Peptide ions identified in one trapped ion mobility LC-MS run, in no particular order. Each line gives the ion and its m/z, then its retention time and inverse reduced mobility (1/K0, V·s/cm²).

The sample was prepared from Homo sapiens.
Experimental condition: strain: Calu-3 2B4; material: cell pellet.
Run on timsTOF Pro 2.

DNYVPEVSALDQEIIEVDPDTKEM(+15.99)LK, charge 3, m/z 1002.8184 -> 1/K0 1.039, RT 48.7 min
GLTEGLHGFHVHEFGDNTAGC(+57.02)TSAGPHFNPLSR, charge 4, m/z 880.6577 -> 1/K0 1.005, RT 37.5 min
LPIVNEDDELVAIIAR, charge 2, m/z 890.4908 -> 1/K0 1.159, RT 51.3 min
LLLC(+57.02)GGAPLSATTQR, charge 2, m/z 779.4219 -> 1/K0 1.036, RT 36.8 min
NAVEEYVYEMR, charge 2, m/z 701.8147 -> 1/K0 0.971, RT 37.0 min
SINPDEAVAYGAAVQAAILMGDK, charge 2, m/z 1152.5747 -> 1/K0 1.247, RT 52.5 min
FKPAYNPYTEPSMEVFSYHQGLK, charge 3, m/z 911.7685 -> 1/K0 1.105, RT 39.4 min
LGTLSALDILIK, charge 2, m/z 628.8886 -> 1/K0 0.932, RT 50.4 min
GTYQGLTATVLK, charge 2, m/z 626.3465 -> 1/K0 0.929, RT 33.8 min
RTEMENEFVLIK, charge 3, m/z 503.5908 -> 1/K0 0.799, RT 35.3 min
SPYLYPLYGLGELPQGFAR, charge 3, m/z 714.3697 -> 1/K0 0.990, RT 52.4 min
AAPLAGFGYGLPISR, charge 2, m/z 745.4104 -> 1/K0 1.014, RT 45.4 min
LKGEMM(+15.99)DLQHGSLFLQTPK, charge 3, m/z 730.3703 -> 1/K0 0.961, RT 35.6 min
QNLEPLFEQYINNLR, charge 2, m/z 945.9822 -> 1/K0 1.134, RT 51.1 min
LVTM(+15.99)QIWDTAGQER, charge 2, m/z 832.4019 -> 1/K0 1.040, RT 35.3 min
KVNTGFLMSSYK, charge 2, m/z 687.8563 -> 1/K0 0.978, RT 27.8 min
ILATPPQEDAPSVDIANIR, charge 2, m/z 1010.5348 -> 1/K0 1.152, RT 41.2 min
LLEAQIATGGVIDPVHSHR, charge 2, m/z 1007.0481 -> 1/K0 1.224, RT 34.9 min
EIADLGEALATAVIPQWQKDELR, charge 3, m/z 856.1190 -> 1/K0 0.971, RT 52.2 min
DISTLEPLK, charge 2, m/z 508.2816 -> 1/K0 0.812, RT 35.2 min
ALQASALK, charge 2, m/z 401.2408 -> 1/K0 0.755, RT 15.2 min
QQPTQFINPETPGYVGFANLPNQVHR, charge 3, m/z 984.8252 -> 1/K0 1.163, RT 43.3 min